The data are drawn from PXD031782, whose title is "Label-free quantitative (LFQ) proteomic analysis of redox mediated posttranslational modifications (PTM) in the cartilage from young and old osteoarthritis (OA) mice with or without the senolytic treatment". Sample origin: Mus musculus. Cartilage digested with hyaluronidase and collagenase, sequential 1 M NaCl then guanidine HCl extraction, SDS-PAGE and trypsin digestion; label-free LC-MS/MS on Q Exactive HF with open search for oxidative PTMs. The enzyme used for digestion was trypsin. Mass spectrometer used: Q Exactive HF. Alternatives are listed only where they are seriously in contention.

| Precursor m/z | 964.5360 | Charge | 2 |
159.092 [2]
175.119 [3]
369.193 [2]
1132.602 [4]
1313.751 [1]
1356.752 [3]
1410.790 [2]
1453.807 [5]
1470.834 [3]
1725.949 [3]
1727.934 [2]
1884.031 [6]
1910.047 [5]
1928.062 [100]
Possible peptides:
1. VTWAPPPSIELTNLLVR + a sodium ion in place of a proton (+21.982 Da) (site open) (confidence 40%)
Measured neutral mass: 1927.057 Da
Explained peaks:
mz,ion
159.092,imm W
175.119,y1
369.193,b3-H2O
1356.752,y12-NH3
1453.807,y13-NH3
1470.834,y13
1727.934,y15
1928.062,precursor